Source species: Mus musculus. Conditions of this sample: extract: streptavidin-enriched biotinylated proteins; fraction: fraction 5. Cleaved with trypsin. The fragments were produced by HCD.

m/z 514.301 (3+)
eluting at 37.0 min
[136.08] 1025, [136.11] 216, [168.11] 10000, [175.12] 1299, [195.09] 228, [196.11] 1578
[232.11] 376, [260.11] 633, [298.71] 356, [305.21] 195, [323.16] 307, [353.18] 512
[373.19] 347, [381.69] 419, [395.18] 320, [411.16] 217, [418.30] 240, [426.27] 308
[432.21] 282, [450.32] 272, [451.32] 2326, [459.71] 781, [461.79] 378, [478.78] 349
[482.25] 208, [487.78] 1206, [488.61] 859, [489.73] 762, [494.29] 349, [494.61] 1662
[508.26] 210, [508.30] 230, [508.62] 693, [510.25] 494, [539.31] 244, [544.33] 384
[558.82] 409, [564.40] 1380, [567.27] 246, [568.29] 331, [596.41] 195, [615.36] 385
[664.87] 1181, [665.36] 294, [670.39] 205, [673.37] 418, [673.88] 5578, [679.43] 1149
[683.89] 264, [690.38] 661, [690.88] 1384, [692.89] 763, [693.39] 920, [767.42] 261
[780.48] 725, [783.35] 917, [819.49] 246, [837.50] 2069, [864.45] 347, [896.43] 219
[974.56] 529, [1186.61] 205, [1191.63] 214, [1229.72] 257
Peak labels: 175.12 -> y1 | 305.21 -> intact tag | 418.30 -> b1 | 508.30 -> parent-H2O(3+) | 508.62 -> parent-NH3(3+) | 539.31 -> y4 | 558.82 -> b7(2+) | 615.36 -> b8(2+) | 683.89 -> b9(2+) | 767.42 -> y6 | 1229.72 -> b8
Best hit: [+304.2071]-LRAEVENLHR, probability 90%
PTMs: a TMTpro tag on the N-terminus; Intensity explained: 9%; Bonds covered: 6 of 9; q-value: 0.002; Precursor neutral mass: 1539.881 Da